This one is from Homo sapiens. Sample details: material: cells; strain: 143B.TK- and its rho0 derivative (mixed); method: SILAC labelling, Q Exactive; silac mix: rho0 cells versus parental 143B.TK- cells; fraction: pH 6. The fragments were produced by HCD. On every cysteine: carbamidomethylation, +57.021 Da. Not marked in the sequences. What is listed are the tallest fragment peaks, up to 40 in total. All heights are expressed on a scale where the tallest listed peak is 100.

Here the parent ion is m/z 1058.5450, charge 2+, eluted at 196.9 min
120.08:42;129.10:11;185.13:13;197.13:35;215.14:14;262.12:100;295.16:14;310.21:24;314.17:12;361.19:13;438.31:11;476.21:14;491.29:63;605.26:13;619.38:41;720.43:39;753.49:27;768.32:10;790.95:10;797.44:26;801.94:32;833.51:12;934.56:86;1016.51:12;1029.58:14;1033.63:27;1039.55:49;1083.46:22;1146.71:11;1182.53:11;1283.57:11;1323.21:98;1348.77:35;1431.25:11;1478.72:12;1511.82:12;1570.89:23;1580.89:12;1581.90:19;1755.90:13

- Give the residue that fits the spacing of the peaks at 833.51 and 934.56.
  The residue mass of threonine (T) is 101.05, which matches the gap of 101.05.

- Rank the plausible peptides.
  * FNVDEYSDLVTLTKPVIY [almost certain]

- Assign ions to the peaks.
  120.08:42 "immonium F";129.10:11 "?";185.13:13 "?";197.13:35 "PV internal";215.14:14 "TL internal";262.12:100 "b(2)";295.16:14 "y(2)";310.21:24 "PVI internal";314.17:12 "?";361.19:13 "b(3)";438.31:11 "KPVI internal";476.21:14 "b(4)";491.29:63 "y(4)";605.26:13 "b(5)";619.38:41 "y(5)";720.43:39 "y(6)";753.49:27 "?";768.32:10 "b(6)";790.95:10 "?";797.44:26 "?";801.94:32 "?";833.51:12 "y(7)";934.56:86 "y(8)";1016.51:12 "?";1029.58:14 "?";1033.63:27 "y(9)";1039.55:49 "?";1083.46:22 "b(9)";1146.71:11 "y(10)";1182.53:11 "b(10)";1283.57:11 "b(11)";1323.21:98 "?";1348.77:35 "y(12)";1431.25:11 "?";1478.72:12 "?";1511.82:12 "y(13)";1570.89:23 "?";1580.89:12 "?";1581.90:19 "?";1755.90:13 "y(15)"